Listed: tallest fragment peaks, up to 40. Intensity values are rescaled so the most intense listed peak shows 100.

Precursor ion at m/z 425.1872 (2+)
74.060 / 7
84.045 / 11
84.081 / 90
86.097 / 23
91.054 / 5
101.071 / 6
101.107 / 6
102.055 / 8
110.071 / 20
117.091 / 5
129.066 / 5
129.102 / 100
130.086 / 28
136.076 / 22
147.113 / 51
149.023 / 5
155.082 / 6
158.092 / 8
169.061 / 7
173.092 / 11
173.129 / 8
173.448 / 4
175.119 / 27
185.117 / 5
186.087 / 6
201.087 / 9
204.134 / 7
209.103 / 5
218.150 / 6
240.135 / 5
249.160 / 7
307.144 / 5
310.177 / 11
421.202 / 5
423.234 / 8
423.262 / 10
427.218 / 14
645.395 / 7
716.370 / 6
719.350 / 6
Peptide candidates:
#1 GQYGHC(cam)K, 75%
Precursor neutral mass: 848.360 Da
Labelled peaks: imm(Q-NH3) 84.045; imm(K-NH3) 84.081; imm(Q) 101.071; imm(K) 101.107; imm(H) 110.071; y1-H2O 129.102; y1-NH3 130.086; imm(Y) 136.076; y1 147.113; a2 158.092; b2-NH3 169.061; b2 186.087; y2 307.144

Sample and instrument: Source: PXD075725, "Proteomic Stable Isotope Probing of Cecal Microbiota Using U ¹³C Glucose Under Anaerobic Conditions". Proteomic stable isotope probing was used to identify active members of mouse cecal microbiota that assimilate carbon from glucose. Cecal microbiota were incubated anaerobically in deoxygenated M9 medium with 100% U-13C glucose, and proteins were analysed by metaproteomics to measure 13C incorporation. The sample: organism: mouse cecal microbiota; treatment: 100% U-13C glucose labelling; medium: deoxygenated M9 medium with 0.3 g/L sodium thioglycolate; setting: anaerobic incubation. Proteolysis: trypsin. How were the spectra acquired? On Orbitrap Fusion Lumos, using HCD.